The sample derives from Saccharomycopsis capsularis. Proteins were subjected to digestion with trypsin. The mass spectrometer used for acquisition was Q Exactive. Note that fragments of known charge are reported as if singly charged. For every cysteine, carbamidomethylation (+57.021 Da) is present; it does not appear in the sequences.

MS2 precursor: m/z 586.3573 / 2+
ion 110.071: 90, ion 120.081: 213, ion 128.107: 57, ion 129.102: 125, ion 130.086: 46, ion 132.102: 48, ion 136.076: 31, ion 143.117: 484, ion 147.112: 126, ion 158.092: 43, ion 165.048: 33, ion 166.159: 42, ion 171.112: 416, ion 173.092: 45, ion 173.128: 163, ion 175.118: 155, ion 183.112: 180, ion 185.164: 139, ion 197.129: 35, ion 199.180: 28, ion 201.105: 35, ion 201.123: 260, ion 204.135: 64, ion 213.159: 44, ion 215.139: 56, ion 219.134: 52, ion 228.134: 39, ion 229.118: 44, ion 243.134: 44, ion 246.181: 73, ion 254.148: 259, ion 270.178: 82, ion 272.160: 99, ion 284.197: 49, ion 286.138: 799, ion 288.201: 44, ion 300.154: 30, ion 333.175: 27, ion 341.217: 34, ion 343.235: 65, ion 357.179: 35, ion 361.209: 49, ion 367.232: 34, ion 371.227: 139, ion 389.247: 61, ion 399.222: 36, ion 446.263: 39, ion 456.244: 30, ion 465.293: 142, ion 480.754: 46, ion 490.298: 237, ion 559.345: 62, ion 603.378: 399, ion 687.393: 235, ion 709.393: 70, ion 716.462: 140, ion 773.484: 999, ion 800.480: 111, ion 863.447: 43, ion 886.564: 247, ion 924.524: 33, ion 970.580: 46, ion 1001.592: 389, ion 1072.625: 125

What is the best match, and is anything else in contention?
1. VADLGLITTIR, very high

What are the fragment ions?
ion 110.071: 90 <?>, ion 120.081: 213 <?>, ion 128.107: 57 <?>, ion 129.102: 125 <?>, ion 130.086: 46 <?>, ion 132.102: 48 <?>, ion 136.076: 31 <?>, ion 143.117: 484 <a2>, ion 147.112: 126 <?>, ion 158.092: 43 <y1-NH3>, ion 165.048: 33 <?>, ion 166.159: 42 <?>, ion 171.112: 416 <b2>, ion 173.092: 45 <?>, ion 173.128: 163 <?>, ion 175.118: 155 <y1>, ion 183.112: 180 <?>, ion 185.164: 139 <?>, ion 197.129: 35 <int(IT-H2O)>, ion 199.180: 28 <?>, ion 201.105: 35 <?>, ion 201.123: 260 <int(DL-CO)>, ion 204.135: 64 <?>, ion 213.159: 44 <?>, ion 215.139: 56 <int(IT)>, ion 219.134: 52 <?>, ion 228.134: 39 <?>, ion 229.118: 44 <int(DL)>, ion 243.134: 44 <?>, ion 246.181: 73 <?>, ion 254.148: 259 <?>, ion 270.178: 82 <?>, ion 272.160: 99 <?>, ion 284.197: 49 <int(LGL)>, ion 286.138: 799 <b3>, ion 288.201: 44 <y2>, ion 300.154: 30 <int(ADL)>, ion 333.175: 27 <?>, ion 341.217: 34 <?>, ion 343.235: 65 <?>, ion 357.179: 35 <?>, ion 361.209: 49 <?>, ion 367.232: 34 <?>, ion 371.227: 139 <a4>, ion 389.247: 61 <y3>, ion 399.222: 36 <b4>, ion 446.263: 39 <?>, ion 456.244: 30 <b5>, ion 465.293: 142 <?>, ion 480.754: 46 <?>, ion 490.298: 237 <y4>, ion 559.345: 62 <?>, ion 603.378: 399 <y5>, ion 687.393: 235 <?>, ion 709.393: 70 <?>, ion 716.462: 140 <y6>, ion 773.484: 999 <y7>, ion 800.480: 111 <?>, ion 863.447: 43 <?>, ion 886.564: 247 <y8>, ion 924.524: 33 <?>, ion 970.580: 46 <?>, ion 1001.592: 389 <y9>, ion 1072.625: 125 <y10>